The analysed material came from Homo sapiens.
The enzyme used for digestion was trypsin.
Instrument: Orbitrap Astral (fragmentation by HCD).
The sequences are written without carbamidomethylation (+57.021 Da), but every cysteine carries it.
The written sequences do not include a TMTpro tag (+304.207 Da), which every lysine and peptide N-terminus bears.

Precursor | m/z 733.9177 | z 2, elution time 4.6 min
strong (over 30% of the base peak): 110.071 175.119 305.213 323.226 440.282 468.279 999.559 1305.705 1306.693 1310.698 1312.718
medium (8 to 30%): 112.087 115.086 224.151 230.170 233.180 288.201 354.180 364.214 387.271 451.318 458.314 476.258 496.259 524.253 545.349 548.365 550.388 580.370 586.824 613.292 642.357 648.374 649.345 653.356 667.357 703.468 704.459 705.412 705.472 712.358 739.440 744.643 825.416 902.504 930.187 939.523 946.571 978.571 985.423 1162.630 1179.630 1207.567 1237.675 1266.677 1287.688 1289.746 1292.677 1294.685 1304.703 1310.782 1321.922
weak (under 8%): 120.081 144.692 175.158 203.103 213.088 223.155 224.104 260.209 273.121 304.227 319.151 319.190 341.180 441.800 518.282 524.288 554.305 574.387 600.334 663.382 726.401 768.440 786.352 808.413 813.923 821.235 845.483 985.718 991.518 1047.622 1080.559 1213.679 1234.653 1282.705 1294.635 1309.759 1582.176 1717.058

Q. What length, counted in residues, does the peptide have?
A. 11 residues long.

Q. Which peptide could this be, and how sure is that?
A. YPGSVNSAVLR, probability 0.99

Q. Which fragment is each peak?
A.
- immonium R-NH3, 112.087
- y1, 175.119
- internal NSA, 273.121
- y2, 288.201
- tag ion, 305.213
- internal PGSV, 341.180
- y3, 387.271
- a1, 440.282
- y4, 458.314
- b1, 468.279
- y6-NH3, 642.357
- y8, 845.483
- y9, 902.504
- b7-H2O, 991.518
- y10, 999.559
- b8, 1080.559
- b9, 1179.630

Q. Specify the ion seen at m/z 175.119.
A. m/z 175.119 is assigned as y1, that is, the last residue (R), charge 1+.

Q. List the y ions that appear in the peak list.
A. y1, y2, y3, y4, y8, y9 and y10.

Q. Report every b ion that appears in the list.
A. b1, b8 and b9.

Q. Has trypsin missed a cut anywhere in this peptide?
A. The peptide contains none.